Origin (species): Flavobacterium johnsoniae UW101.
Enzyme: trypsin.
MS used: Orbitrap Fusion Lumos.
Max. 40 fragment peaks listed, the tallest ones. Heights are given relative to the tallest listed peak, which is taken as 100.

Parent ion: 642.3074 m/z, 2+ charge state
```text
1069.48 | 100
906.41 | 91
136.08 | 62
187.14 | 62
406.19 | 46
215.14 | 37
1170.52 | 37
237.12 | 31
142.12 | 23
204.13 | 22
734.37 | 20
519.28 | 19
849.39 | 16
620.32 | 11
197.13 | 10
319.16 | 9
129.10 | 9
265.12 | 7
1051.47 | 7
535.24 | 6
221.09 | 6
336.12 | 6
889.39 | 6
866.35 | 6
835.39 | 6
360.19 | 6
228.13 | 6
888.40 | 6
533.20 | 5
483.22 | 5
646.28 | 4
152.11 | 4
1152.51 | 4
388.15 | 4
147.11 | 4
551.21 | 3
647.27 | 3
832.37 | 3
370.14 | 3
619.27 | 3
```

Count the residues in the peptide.
Its length is 12 residues.

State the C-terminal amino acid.
That is lysine (K).

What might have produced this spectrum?
ITYGDNTISDGK (prob. 99%)

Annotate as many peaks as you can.
y1-H2O at 129.10, Imm-Y at 136.08, y1 at 147.11, a2 at 187.14, b2-H2O at 197.13, y2 at 204.13, b2 at 215.14, internal YG at 221.09, internal TY-CO at 237.12, internal TY at 265.12, y3 at 319.16, internal YGD at 336.12, b3-H2O at 360.19, internal GDNT at 388.15, y4 at 406.19, y5 at 519.28, y10²⁺ at 535.24, y6 at 620.32, b6-H2O at 646.28, y7 at 734.37, y8-NH3 at 832.37, y8 at 849.39, y9-H2O at 888.40, y9-NH3 at 889.39, y9 at 906.41, y10-H2O at 1051.47, y10 at 1069.48, y11-H2O at 1152.51, y11 at 1170.52

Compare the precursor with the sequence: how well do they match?
Theory gives m/z 642.3093; the error is then -3.0 ppm.